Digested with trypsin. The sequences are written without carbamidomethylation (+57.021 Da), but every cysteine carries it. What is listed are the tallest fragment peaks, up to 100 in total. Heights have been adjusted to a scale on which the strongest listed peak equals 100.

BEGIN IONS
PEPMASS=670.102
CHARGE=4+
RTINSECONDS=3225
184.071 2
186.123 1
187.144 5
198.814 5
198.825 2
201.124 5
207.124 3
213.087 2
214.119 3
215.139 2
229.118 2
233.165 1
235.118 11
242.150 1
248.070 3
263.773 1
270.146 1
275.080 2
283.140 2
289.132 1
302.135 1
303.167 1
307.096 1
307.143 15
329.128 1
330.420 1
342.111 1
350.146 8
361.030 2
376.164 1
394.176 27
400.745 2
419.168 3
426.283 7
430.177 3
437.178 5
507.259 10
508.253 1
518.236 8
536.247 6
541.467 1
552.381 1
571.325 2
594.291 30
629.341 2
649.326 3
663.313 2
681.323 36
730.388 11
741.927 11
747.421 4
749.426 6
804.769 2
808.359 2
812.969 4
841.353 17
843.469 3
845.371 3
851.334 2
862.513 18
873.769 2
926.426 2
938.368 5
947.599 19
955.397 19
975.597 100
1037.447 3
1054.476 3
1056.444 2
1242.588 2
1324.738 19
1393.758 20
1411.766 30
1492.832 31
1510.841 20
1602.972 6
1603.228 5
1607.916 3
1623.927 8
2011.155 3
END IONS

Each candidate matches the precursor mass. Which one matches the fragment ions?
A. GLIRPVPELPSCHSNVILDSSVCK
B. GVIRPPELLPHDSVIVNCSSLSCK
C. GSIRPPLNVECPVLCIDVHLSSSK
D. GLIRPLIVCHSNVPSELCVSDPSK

B, peptide GVIRPPELLPHDSVIVNCSSLSCK.

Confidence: near certain
Identified fragments:
- 186.123: int. VN-CO
- 201.124: int. SL
- 207.124: int. PH-CO
- 214.119: int. VN
- 235.118: int. PH
- 248.070: int. CS
- 275.080: int. NC
- 289.132: y5-NH3(2+)
- 302.135: int. DSV
- 307.143: y2
- 350.146: int. PHD
- 376.164: y3-H2O
- 394.176: y3
- 426.283: b4
- 437.178: int. PHDS
- 507.259: y4
- 536.247: int. PHDSV
- 594.291: y5
- 649.326: int. PHDSVI
- 663.313: y6-H2O
- 681.323: y6
- 749.426: b7
- 841.353: y7
- 862.513: b8
- 938.368: y8-NH3
- 947.599: a9
- 955.397: y8
- 975.597: b9
- 1037.447: y9-NH3
- 1324.738: b12
- 1393.758: b13-H2O
- 1411.766: b13
- 1492.832: b14-H2O
- 1510.841: b14
- 1623.927: b15